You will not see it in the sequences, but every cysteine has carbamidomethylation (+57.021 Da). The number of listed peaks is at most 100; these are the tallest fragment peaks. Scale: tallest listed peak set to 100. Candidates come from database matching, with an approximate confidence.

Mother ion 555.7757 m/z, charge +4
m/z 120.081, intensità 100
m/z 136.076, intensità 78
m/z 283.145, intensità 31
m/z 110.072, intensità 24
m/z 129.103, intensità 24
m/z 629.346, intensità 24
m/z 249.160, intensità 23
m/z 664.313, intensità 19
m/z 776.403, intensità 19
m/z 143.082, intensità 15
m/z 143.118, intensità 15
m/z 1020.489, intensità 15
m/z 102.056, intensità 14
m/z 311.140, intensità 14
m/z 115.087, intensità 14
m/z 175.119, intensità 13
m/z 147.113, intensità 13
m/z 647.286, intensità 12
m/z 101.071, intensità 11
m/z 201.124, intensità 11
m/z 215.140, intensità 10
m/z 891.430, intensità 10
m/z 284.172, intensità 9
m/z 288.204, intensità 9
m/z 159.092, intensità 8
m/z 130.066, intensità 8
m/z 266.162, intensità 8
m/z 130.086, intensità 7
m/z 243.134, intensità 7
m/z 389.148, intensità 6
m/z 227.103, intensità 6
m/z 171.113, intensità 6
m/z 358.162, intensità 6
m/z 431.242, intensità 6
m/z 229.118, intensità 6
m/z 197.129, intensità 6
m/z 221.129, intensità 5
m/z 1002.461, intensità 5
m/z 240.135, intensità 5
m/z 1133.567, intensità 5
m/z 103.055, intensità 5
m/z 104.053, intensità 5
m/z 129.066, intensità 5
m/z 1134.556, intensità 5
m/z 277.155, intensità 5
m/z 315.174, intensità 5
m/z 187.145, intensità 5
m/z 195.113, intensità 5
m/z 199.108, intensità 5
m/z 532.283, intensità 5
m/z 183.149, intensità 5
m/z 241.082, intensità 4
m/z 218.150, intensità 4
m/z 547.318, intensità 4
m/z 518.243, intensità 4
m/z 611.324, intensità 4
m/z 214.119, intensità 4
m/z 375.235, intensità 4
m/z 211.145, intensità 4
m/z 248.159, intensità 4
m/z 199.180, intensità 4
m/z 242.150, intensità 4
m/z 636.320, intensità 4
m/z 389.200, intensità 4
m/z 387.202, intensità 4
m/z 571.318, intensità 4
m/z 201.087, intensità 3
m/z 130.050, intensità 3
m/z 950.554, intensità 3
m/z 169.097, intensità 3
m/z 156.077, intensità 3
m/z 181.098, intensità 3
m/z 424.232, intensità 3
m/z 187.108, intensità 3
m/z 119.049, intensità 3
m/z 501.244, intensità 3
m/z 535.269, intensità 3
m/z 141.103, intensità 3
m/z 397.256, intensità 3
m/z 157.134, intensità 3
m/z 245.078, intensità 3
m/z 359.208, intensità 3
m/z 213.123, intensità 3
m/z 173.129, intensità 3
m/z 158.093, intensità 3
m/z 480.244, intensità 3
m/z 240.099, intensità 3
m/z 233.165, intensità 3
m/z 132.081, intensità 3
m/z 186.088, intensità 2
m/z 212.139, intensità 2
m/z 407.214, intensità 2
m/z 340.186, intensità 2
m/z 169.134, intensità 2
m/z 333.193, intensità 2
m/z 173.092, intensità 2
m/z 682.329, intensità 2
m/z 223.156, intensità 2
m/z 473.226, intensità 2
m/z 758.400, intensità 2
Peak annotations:
147.11	y1 +K
284.17	y2 +H
431.24	y3 +F
532.28	y4 +T
629.35	y5 +P
315.17	y5^2
776.40	y6 +F
891.43	y7 +D
1020.49	y8 +E
1133.57	y9 +I
407.21	b3 +KFM
535.27	b4 +Q
664.31	b5 +E
389.20	b6^2 +I
129.10	y1-H2O
130.09	y1-NH3
266.16	y2-H2O
611.32	y5-H2O
758.40	y6-H2O
1002.46	y8-H2O
518.24	b4-NH3
647.29	b5-NH3
636.32	a5
171.11	internal-PT-CO
181.10	internal-PT-H2O
199.11	internal-PT
215.14	internal-EI-CO
243.13	internal-EI
245.08	internal-ED
249.16	internal-YI-CO
277.16	internal-YI
283.15	internal-FY-CO
311.14	internal-FY
358.16	internal-IED
389.15	internal-MQE
101.07	immonium Q
102.06	immonium E
104.05	immonium M
110.07	immonium H
120.08	immonium F
136.08	immonium Y
Top hit: KFMQEIFYIEDFPTFHK - confident, 99%
Modified residues: none
Chemical formula: C108H150N22O27S
Mass error: -1.1 ppm
Cleavages seen: 13 of 16

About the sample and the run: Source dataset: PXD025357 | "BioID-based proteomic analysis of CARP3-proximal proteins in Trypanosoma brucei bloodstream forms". Species: Trypanosoma brucei. Conditions of this sample: material: cells; time: bloodstream form. Proteolytic enzyme: trypsin. The mass spectrometer used for acquisition was Q Exactive. The peak lists were processed by MaxQuant, which moves fragments of known charge to their 1+ m/z.